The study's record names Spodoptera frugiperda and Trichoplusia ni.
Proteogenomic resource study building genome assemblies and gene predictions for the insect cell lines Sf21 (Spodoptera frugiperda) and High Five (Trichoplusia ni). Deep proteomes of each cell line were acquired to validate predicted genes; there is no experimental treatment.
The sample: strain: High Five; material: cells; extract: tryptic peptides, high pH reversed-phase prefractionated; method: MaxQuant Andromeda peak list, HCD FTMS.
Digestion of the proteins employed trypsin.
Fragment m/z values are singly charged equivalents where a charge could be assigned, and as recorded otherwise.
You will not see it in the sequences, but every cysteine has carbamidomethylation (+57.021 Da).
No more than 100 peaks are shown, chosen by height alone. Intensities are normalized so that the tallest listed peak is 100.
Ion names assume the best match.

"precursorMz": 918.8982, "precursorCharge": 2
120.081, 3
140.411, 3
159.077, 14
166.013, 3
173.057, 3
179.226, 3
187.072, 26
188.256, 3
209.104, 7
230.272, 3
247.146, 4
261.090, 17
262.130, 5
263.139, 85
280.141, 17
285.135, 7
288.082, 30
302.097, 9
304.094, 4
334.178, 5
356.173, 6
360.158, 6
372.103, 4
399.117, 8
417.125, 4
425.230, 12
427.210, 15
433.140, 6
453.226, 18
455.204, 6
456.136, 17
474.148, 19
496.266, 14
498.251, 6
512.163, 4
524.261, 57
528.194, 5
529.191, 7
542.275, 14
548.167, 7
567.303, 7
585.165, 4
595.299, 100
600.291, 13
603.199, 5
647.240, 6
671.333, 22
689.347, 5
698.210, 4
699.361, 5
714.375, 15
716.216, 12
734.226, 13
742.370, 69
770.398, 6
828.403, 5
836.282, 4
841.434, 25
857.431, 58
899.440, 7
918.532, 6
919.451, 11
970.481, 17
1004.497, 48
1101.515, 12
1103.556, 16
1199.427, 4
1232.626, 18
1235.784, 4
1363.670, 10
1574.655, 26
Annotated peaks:
263.139,y2
334.178,y3
542.275,y5
689.347,y6
857.431,y8
1004.497,y9
1103.556,y10
1232.626,y11
1363.670,y12
187.072,b2
302.097,b3
474.148,b5
734.226,b7
1574.655,b15
456.136,b5-H2O
716.216,b7-H2O
159.077,a2
280.141,HAA internal
288.082,DGD internal
304.094,GDM internal
356.173,AFH internal
360.158,MEV internal
417.125,EDGD internal
427.210,AFHA internal
433.140,GDME internal
453.226,PAFH internal
524.261,PAFHA internal
595.299,PAFHAA internal
120.081,F immonium
Possible identities:
#1 GEDGDMEVFPAFHAAPF (98%)
Modifications: none
Chemical formula: C84H113N19O26S
Calculated monoisotopic mass: 1835.7825 Da
Explained intensity: 63%
Bonds covered: 11 of 16
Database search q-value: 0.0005
From protein: 97 kDa heat shock protein isoform X1 (LOC113508321, A0A7E5X348)
Location: 414-430
Protein's organism: Trichoplusia ni